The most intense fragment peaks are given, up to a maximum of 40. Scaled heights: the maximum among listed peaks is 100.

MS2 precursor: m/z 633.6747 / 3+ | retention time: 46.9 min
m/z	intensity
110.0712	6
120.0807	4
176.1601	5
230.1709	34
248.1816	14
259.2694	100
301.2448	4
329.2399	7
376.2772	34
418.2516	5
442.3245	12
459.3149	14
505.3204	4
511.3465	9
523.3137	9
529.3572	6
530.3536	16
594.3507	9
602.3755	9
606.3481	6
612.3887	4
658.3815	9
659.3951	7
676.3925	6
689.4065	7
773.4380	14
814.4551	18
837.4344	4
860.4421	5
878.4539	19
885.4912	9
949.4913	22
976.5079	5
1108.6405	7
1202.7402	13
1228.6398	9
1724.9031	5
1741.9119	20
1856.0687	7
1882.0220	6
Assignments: 376.2772 -> y1; 523.3137 -> y2; 594.3507 -> y3; 837.4344 -> y5; 329.2399 -> b1; 442.3245 -> b2; 529.3572 -> b3; 676.3925 -> b4; 878.4539 -> b6; 949.4913 -> b7; 459.3149 -> y2-CH4SO; 530.3536 -> y3-CH4SO; 659.3951 -> y4-CH4SO; 773.4380 -> y5-CH4SO; 511.3465 -> b3-H2O; 658.3815 -> b4-H2O; 814.4551 -> b6-CH4SO; 860.4421 -> b6-H2O; 885.4912 -> b7-CH4SO; 301.2448 -> a1; 230.1709 -> intact tag
Plausible peptides:
* (tmt)-VISM(ox)SDAINEAM(ox)K(tmt) - highly likely, 90%
Modifications: a TMT 6/10/11-plex tag on the N-terminus, oxidation on M4, oxidation on M12 and a TMT 6/10/11-plex tag on K13
Formula: C74[13C]8H141N17[15N]2O27S2
Monoisotopic mass: 1897.9895 Da
Explained intensity: 53%
Bond coverage: 10 of 12
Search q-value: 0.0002
Taxon: Bacillus subtilis
Measured neutral mass: 1898.002 Da

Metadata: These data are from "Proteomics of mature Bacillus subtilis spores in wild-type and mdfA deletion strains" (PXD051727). Organism of origin: Bacillus subtilis PY79. Recorded for this sample: strain: PY79; material: mature spores; extract: high pH reversed-phase peptide fraction; fraction: 4. Protease: trypsin. Data acquired on Orbitrap Fusion.